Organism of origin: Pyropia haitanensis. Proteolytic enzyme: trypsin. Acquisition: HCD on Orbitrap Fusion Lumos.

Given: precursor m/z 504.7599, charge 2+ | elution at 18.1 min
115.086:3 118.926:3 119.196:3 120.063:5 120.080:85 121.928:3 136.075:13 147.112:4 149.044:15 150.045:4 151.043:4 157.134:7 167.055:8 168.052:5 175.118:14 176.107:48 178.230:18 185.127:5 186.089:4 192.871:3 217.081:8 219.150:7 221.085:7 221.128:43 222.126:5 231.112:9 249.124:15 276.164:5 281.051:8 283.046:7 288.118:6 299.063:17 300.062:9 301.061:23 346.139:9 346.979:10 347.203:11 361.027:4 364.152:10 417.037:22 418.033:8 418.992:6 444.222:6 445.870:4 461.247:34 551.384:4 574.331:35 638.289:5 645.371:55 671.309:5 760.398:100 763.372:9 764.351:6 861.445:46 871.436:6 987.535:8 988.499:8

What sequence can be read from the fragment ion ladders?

With a charge of 2+, the precursor at m/z 504.7599 amounts to 1007.505 Da as a neutral molecule.

y series, reading in from the C-terminus, initial value water plus a proton (19.018):
y1 175.118: +156.100 = R
y2 276.164: +101.046 = T
y3 347.203: +71.039 = A
y4 461.247: +114.044 = N
y5 574.331: +113.084 = L/I
y6 645.371: +71.040 = A
y7 760.398: +115.027 = D
y8 861.445: +101.047 = T
Spacing between the final y ion and MH+: 147.07 = F

Series: b; read from: N-terminus; start: a proton (1.007):
b2 249.124: +248.117 = a gap that fits F + T (order open)
b3 364.152: +115.028 = D

FTDALNATR matches; calculated mass 1007.504 Da. Note that the steps do not separate L from I.

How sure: almost certain, 99%
Peak identities:
* 760.398 = y7
* 120.080 = Imm-F
* 645.371 = y6
* 861.445 = y8
* 221.128 = a2
* 574.331 = y5
* 461.247 = y4
* 249.124 = b2
* 175.118 = y1
* 347.203 = y3
* 364.152 = b3
* 346.139 = b3-H2O
* 231.112 = b2-H2O
* 217.081 = internal TD
* 157.134 = internal AL-CO
* 288.118 = internal TDA
* 444.222 = y4-NH3
* 222.126 = y4-H2O(2+)
* 276.164 = y2
* 185.127 = internal AL
* 186.089 = internal NA